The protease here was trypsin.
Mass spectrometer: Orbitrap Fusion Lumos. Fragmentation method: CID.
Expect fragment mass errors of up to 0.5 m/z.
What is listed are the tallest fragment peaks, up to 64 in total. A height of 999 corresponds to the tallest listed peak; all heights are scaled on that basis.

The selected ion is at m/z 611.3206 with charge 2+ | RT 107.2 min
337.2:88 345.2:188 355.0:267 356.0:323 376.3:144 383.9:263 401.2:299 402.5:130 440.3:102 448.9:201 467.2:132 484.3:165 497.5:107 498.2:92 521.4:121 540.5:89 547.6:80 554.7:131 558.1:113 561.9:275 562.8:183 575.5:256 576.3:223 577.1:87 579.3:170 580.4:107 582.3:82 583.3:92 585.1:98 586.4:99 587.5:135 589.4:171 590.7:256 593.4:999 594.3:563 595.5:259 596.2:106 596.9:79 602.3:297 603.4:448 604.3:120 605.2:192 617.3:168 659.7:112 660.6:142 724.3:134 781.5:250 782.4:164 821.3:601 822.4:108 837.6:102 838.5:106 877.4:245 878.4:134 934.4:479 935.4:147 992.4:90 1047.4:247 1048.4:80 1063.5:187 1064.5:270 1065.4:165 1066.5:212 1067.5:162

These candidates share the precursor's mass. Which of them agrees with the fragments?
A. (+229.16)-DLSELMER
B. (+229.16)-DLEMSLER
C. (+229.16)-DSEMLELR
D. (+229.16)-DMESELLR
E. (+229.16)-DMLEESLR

Which one? D, (+229.16)-DMESELLR. Counting the matched b and y ions gives 3 for A, 4 for B, 4 for C, 8 for D and 5 for E.

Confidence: probable
Peak annotations:
mz,ion
401.2,y3
617.3,y5
877.4,y7
345.2,b1
605.2,b3
821.3,b5
934.4,b6
1047.4,b7
602.3,prec-H2O++
822.4,b5 M+1
878.4,y7 M+1
935.4,b6 M+1
1048.4,b7 M+1